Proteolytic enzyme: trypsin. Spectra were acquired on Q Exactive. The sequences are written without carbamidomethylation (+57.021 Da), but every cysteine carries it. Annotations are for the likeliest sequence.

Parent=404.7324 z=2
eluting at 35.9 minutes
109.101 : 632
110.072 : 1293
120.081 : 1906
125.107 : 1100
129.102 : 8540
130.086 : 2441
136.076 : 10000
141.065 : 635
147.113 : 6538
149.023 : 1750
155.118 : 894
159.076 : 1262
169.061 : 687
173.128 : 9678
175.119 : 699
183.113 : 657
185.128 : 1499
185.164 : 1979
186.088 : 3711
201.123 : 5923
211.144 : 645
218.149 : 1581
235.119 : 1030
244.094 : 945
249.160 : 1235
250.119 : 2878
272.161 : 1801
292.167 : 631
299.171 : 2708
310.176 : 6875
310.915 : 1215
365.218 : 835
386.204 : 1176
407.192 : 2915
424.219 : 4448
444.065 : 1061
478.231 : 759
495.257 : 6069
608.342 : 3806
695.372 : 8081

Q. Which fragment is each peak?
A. Imm-Y at 136.076, a2 at 173.128, y1-H2O at 129.102, y6 at 695.372, y2 at 310.176, y1 at 147.113, y4 at 495.257, b2 at 201.123, y3 at 424.219, y5 at 608.342, internal-AN at 186.088, y3-NH3 at 407.192, internal-LAN at 299.171, y1-NH3 at 130.086, internal-SLA at 272.161, internal-LA at 185.128, internal-SLAN at 386.204, y4-NH3 at 478.231, b2-H2O at 183.113, y2-H2O at 292.167

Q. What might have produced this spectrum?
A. LSLANYK
Probability: 99%

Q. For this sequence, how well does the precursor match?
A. Theoretical m/z = 404.7318, thus error = +1.5 ppm.

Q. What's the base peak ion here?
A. Peak m/z 136.076 -> Imm-Y: the immonium ion of tyrosine.